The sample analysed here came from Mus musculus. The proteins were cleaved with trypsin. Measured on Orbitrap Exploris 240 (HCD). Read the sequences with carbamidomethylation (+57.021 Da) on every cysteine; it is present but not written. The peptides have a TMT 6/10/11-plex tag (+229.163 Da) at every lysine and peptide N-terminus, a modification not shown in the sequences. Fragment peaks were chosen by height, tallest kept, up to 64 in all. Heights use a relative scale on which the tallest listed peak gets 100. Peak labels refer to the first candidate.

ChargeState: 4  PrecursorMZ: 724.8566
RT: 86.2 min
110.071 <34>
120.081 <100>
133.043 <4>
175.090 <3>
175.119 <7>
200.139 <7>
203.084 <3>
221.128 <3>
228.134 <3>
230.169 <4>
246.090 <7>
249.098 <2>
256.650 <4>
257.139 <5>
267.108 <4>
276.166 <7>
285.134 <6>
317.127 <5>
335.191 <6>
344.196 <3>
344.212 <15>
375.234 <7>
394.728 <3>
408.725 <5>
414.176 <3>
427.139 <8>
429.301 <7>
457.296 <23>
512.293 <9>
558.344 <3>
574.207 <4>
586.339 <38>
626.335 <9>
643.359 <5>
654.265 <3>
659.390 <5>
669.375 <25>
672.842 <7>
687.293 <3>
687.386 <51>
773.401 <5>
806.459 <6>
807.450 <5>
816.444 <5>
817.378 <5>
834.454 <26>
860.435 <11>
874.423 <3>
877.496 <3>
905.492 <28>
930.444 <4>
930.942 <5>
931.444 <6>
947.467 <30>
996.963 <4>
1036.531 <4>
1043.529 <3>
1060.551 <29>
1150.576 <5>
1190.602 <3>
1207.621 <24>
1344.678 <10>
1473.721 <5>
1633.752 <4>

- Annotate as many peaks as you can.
  imm(F) 120.081, b4+ 687.386, b3+ 586.339, imm(H) 110.071, y8+ 947.467, y9+ 1060.551, b6+ 905.492, b5+ 834.454, b4-H2O+ 669.375, y10+ 1207.621, b2+ 457.296, b1+ 344.212, y7+ 860.435, y11+ 1344.678, y5+ 626.335, y4+ 512.293, internal CEH 427.139, y1+ 175.119, y11++ 672.842, y3+ 375.234, a2+ 429.301, y2+ 276.166, internal MN 246.090, internal NI-CO 200.139, y15++ isotope 931.444, a5+ 806.459, internal HF 285.134, y6+ 773.401, a4+ 659.390, internal HF-CO 257.139, y13++ 817.378, b8+ 1150.576, y15++ 930.942, y12+ 1473.721, b5-H2O+ 816.444, internal AMN 317.127, intact tag 230.169, y13+ 1633.752, b7+ 1036.531, internal EH 267.108, y8-NH3+ 930.444, imm(C(cam)) 133.043, internal CEHF 574.207, y4++ 256.650, internal AM-CO 175.090, a3+ 558.344, y10-NH3+ 1190.602, a6+ 877.496, y9-NH3+ 1043.529, internal AM 203.084, b20+++ 874.423, internal EHF 414.176, internal NI 228.134, internal EH-H2O 249.098

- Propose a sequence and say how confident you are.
  NIETFAMNICEHFLSSFNHVTR, 99%

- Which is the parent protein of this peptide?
  Uricase (Uox, P25688), residues 86 to 107.

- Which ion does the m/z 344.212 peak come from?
  m/z 344.212 represents b1+, namely the first residue (N), charge 1+.

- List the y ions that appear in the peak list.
  y1, y2, y3, y4, y5, y6, y7, y8, y9, y10, y11, y12, y13 and y15.

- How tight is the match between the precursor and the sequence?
  Theory gives m/z 724.8573; the error is then -0.9 ppm.